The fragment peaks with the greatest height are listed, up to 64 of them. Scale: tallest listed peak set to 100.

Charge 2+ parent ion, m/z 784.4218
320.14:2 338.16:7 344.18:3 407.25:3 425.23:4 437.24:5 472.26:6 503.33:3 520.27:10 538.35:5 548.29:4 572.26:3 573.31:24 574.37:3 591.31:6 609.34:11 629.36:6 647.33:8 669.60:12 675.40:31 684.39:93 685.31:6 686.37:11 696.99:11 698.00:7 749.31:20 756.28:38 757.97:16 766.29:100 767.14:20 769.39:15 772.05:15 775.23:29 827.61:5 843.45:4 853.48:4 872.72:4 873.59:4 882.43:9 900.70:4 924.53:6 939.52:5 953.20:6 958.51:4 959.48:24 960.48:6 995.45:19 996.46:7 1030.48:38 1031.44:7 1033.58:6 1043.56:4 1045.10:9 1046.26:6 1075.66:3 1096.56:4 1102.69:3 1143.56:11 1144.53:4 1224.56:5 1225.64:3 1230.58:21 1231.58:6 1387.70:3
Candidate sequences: {"TVHSLAC(cam)LLTQYR(+6)": "high, 99%"}
PTMs: carbamidomethylation on C7 and a heavy SILAC label on R13 | Elemental formula: C62[13C]6H112N20O20S | Monoisotopic mass: 1566.8284 Da | Mass error: +0.4 ppm | Intensity explained: 56% | Bonds covered: 11 of 12 | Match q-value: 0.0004 | Protein: Multifunctional protein CAD (CAD, P27708) | Location: 2086-2098 | Taxon: Homo sapiens | Order not fixed by the main ion series: T1-V2
Peak identities:
ion	m/z
y(11)++	684.39
y(8)	1030.48
y(11)-H2O++	675.40
precursor-H2O++	775.23
y(7)	959.48
y(4)	573.31
y(10)	1230.58
b(9)	995.45
b(7)	769.39
y(5)	686.37
b(6)	609.34
y(9)	1143.56
b(5)-H2O	520.27
b(8)	882.43
b(3)	338.16
b(9) M+1	996.46
y(8) M+1	1031.44
y(7) M+1	960.48
y(3)	472.26
b(6)-H2O	591.31
y(10) M+1	1231.58
b(11)	1224.56
b(5)	538.35
b(10)	1096.56
b(4)	425.23
y(9) M+1	1144.53
y(2)	344.18
y(4) M+1	574.37
y(9)++	572.26
b(12)	1387.70
b(4)-H2O	407.25
b(11) M+1	1225.64
b(3)-H2O	320.14

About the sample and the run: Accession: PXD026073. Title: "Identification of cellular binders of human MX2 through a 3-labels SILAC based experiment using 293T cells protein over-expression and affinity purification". The sample analysed here came from Homo sapiens. Enzyme: trypsin. Source instrument: LTQ Orbitrap Velos. Fragment masses are of low resolution, good to about 0.5 m/z.